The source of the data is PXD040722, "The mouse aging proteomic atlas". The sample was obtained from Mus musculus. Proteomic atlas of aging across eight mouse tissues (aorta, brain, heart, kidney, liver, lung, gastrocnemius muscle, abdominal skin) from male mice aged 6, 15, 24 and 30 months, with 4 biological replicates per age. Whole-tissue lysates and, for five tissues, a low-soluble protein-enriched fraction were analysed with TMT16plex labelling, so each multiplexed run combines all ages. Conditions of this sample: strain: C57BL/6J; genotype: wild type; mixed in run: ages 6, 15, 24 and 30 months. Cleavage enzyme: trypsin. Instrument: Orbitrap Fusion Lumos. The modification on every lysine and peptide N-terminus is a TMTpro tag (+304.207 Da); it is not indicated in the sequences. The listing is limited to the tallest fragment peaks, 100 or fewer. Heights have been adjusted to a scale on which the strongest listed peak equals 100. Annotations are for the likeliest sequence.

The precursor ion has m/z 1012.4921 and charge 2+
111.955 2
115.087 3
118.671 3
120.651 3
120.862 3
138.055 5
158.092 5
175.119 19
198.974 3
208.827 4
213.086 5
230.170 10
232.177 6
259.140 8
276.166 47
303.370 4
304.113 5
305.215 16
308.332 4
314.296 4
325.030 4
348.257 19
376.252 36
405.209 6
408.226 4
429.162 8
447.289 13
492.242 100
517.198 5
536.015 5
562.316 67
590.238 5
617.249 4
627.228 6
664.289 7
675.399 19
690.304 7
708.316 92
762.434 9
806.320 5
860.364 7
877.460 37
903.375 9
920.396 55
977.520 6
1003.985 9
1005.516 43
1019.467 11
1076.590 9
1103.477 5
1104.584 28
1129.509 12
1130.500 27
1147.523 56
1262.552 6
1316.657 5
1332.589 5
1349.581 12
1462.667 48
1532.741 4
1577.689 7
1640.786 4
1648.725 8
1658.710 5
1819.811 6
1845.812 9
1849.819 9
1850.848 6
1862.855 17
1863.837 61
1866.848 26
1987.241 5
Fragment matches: 158.092 (y1-NH3) | 175.119 (y1) | 213.086 (PD internal) | 259.140 (y2-NH3) | 276.166 (y2) | 304.113 (TDS internal) | 305.215 (tag ion) | 348.257 (a1) | 376.252 (b1) | 405.209 (y3) | 429.162 (PDTD internal) | 447.289 (b2) | 492.242 (y4) | 562.316 (b3) | 590.238 (y5-NH3) | 675.399 (b4) | 690.304 (y6-H2O) | 708.316 (y6) | 762.434 (b5) | 806.320 (y7-NH3) | 877.460 (b6) | 903.375 (y8-NH3) | 920.396 (y8) | 977.520 (a7) | 1003.985 (parent-NH3^2) | 1005.516 (b7) | 1019.467 (y9) | 1076.590 (a8) | 1104.584 (b8) | 1129.509 (y10-H2O) | 1130.500 (y10-NH3) | 1147.523 (y10) | 1262.552 (y11) | 1316.657 (b10) | 1349.581 (y12) | 1462.667 (y13) | 1532.741 (b12) | 1577.689 (y14) | 1648.725 (y15)
Best match: AADLSDQVPDTDSETR - secure
Modifications: only the fixed ones | Bond coverage: 13 of 15 | From protein: Complement C3 (C3, P01027) | Residues: 964-979 | Protein's organism: Mus musculus | Neutral mass: 2022.970 Da